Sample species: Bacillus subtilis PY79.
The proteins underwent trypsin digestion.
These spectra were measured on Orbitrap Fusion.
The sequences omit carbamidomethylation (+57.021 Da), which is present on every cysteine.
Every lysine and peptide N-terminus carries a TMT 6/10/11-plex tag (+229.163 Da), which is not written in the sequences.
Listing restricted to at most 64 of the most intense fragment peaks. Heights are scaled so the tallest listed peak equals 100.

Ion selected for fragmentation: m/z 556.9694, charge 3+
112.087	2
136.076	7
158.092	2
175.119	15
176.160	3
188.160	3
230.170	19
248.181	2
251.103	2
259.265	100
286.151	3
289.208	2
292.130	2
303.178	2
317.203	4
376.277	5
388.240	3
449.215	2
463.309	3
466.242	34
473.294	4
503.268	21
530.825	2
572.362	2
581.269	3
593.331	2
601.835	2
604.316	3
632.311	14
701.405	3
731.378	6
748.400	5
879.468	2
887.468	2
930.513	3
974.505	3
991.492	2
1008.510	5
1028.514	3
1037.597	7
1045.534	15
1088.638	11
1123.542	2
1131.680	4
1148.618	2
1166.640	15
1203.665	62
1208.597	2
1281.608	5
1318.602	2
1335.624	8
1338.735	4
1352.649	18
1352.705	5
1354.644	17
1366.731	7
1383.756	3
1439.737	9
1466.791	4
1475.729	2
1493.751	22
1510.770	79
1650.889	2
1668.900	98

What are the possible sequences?
SADEVKDYQR, probability 0.99

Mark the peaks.
1668.900 (parent), 1203.665 (b7), 466.242 (y3), 503.268 (b3), 230.170 (cleaved tag), 175.119 (y1), 1166.640 (y7), 632.311 (b4), 1088.638 (b6), 136.076 (Y immonium), 1037.597 (y6), 1366.731 (b8), 731.378 (b5), 1352.705 (y9), 1338.735 (a8), 317.203 (b1), 286.151 (y2-NH3), 604.316 (a4), 388.240 (b2), 701.405 (internal DEVK), 581.269 (y4), 158.092 (y1-NH3), 572.362 (internal VKD), 289.208 (a1), 303.178 (y2), 593.331 (b7-H2O 2+), 112.087 (R-NH3 immonium), 449.215 (y3-NH3)

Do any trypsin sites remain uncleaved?
1, C-terminal to K6.

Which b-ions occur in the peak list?
b1, b2, b3, b4, b5, b6, b7 and b8.